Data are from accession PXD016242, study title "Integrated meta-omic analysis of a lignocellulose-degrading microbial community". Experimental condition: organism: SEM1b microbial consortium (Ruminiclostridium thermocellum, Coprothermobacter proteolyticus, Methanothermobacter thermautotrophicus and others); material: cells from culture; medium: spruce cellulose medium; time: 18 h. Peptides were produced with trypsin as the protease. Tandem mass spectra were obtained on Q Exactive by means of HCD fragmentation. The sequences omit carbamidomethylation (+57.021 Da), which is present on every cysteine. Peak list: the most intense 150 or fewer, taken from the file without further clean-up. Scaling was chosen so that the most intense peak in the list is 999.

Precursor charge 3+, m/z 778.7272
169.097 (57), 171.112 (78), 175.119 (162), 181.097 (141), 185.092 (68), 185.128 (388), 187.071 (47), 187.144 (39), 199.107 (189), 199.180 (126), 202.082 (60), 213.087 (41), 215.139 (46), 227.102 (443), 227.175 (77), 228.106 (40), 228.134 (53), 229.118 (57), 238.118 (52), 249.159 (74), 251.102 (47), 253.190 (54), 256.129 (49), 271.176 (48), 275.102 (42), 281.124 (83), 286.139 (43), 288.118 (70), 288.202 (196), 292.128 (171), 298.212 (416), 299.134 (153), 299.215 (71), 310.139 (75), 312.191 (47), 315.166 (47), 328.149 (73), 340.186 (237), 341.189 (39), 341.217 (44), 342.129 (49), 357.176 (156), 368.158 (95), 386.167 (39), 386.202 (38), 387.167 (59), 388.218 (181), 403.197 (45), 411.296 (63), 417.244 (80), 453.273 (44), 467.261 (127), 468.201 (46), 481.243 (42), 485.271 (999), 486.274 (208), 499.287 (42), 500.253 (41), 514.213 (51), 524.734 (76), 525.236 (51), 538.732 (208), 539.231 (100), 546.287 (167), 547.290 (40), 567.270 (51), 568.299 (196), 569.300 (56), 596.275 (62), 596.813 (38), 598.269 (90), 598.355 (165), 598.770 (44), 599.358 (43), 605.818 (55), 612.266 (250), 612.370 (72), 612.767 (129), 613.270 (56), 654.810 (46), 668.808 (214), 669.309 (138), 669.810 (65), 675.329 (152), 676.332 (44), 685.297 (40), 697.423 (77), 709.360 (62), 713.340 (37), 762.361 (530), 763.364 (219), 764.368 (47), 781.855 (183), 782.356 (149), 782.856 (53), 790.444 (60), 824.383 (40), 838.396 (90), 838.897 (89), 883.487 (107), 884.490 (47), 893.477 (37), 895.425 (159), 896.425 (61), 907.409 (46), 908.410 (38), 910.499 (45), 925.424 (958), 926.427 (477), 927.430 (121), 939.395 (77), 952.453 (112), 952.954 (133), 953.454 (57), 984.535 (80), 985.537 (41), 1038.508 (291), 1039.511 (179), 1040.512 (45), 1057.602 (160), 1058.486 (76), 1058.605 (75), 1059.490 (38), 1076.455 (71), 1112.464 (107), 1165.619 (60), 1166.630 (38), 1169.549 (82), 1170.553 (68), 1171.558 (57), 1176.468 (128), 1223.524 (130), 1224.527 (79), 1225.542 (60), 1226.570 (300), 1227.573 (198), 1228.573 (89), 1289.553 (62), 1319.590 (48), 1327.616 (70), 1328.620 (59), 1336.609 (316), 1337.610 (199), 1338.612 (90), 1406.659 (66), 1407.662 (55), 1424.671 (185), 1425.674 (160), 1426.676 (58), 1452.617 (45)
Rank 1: AIIINSPSNPTGMIYSEEELR, 0.99
Chemical formula: C101H164N26O35S | Monoisotopic mass: 2333.1573 Da | Mass error: +1.1 ppm | Bond coverage: 16 of 20 | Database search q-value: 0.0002 | Taxon: Acetivibrio thermocellus | Observed mass: 2333.160 Da | Order taken from the database: A1-I2, N5-S6, P7-N9
Peaks accounted for: 175.119: y1 | 185.128: b2 | 238.118: internal-PTG-H2O | 256.129: internal-PTG | 271.176: y2-NH3 | 281.124: internal-NSP-H2O | 288.202: y2 | 298.212: b3 | 299.134: internal-NSP | 299.215: b3 iso1 | 315.166: internal-INS | 341.217: internal-IIN | 386.167: internal-NSPS | 387.167: internal-PTGM | 403.197: internal-TGMI | 411.296: b4 | 417.244: y3 | 500.253: internal-PTGMI | 546.287: y4 | 547.290: y4 iso1 | 612.370: b6 | 675.329: y5 | 676.332: y5 iso1 | 762.361: y6 | 763.364: y6 iso1 | 764.368: y6 iso2 | 893.477: b9-NH3 | 907.409: y7-H2O | 908.410: y7-H2O iso1 | 910.499: b9 | 925.424: y7 | 926.427: y7 iso1 | 927.430: y7 iso2 | 1038.508: y8 | 1039.511: y8 iso1 | 1040.512: y8 iso2 | 1165.619: b12 | 1166.630: b12 iso1 | 1169.549: y9 | 1170.553: y9 iso1 | 1171.558: y9 iso2 | 1226.570: y10 | 1227.573: y10 iso1 | 1228.573: y10 iso2 | 1327.616: y11 | 1328.620: y11 iso1 | 1406.659: y12-H2O | 1407.662: y12-H2O iso1 | 1424.671: y12 | 1425.674: y12 iso1 | 1426.676: y12 iso2
Probable second peptide in the scan: CGLHVQEDHFIPEIIDPETGEVLPPGSK [z=4] - 388.218: y4 | 468.201: b4 | 485.271: y5 | 567.270: b5 | 598.355: y6 | 697.423: y7 | 883.487: y9 | 939.395: b8 | 984.535: y10 | 1076.455: b9 | 1223.524: b10 | 1336.609: b11